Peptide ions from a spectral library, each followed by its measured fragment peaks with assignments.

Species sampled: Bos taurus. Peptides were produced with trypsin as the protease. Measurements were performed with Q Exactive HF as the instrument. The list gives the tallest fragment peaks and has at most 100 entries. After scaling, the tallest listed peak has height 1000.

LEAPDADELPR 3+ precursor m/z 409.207
86.097 (1000) <imm L/I>
129.102 (652)
272.172 (500) <y2>
152.071 (452)
136.076 (412)
147.113 (412)
243.134 (360) <b2>
127.087 (324)
385.256 (278) <y3>
215.139 (274) <a2>
265.155 (271)
284.125 (255) <internal APD>
88.040 (249) <imm D>
102.055 (248) <imm E>
175.119 (237) <y1>
514.297 (235) <y4>
314.172 (191) <b3>
212.974 (172)
536.823 (169)
130.086 (165)
488.289 (157)
183.149 (147)
120.081 (134)
213.088 (131)
399.153 (118) <internal PDAD>
526.245 (108) <b5>
629.318 (103) <y5>
249.161 (96)
211.145 (93)
496.289 (84) <y4-H2O>
255.146 (83) <y2-NH3>
155.081 (83)
276.150 (79)
186.123 (78)
258.143 (74)
110.071 (73)
616.383 (69)
734.404 (66)
466.264 (63)
490.270 (60)
226.191 (57)
179.890 (54)
187.073 (53)
Posterior probability: 99%